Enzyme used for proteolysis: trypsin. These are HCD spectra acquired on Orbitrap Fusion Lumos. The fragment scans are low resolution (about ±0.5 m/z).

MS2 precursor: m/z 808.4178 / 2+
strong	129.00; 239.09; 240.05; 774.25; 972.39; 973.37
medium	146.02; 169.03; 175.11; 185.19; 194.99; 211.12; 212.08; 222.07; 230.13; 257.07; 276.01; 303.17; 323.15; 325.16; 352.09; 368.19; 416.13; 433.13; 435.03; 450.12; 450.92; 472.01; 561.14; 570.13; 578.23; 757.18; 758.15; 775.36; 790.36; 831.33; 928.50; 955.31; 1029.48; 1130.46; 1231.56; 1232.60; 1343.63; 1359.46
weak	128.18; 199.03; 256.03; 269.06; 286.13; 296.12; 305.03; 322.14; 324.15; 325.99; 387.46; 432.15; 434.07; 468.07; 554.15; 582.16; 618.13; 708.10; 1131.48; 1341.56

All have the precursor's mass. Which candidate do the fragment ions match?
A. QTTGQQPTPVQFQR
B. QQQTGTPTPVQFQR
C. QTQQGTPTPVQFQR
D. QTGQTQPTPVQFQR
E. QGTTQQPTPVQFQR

Answer: B
Match counts for b and y ions: 7 for A, 10 for B, 8 for C, 7 for D and 6 for E.

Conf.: 98%
Peak assignments: 175.11 y1 | 303.17 y2 | 450.12 y3 | 578.23 y4 | 774.25 y6 | 972.39 y8 | 1130.46 y10 | 1231.56 y11 | 1359.46 y12 | 257.07 b2 | 286.13 y2-NH3 | 432.15 y3-H2O | 433.13 y3-NH3 | 561.14 y4-NH3 | 1341.56 y12-H2O | 239.09 b2-H2O | 368.19 b3-NH3 | 468.07 b4-H2O | 775.36 y6 isotope | 973.37 y8 isotope | 1131.48 y10 isotope | 1232.60 y11 isotope